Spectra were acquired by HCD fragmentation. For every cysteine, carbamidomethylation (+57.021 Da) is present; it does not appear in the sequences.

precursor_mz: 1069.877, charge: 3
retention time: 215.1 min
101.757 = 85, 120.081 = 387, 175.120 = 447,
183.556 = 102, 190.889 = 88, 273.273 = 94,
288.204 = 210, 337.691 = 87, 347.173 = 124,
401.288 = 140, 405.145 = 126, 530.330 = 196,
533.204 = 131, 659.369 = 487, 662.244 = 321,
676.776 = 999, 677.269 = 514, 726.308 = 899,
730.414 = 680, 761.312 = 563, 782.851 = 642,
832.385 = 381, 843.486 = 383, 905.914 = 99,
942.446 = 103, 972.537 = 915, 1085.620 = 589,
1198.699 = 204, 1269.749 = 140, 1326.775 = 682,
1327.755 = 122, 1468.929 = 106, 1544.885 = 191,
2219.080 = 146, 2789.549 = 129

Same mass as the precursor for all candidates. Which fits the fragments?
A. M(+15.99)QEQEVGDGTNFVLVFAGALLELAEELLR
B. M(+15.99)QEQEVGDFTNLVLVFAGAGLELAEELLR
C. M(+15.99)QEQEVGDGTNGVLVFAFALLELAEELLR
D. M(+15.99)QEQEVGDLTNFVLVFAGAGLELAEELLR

The answer is A, M(+15.99)QEQEVGDGTNFVLVFAGALLELAEELLR. Compare the matched b and y ions: 17 for A, 13 for B, 15 for C and 13 for D.

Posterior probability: 99%
Interpreted peaks: {"120.08": "F immonium", "175.12": "y1", "288.20": "y2", "347.17": "FAGA internal", "401.29": "y3", "405.15": "b3", "530.33": "y4", "533.20": "b4", "659.37": "y5", "662.24": "b5", "730.41": "y6", "761.31": "b6", "843.49": "y7", "972.54": "y8", "1085.62": "y9", "1198.70": "y10", "1269.75": "y11", "1326.78": "y12", "1544.89": "y14", "2219.08": "b21-NH3"}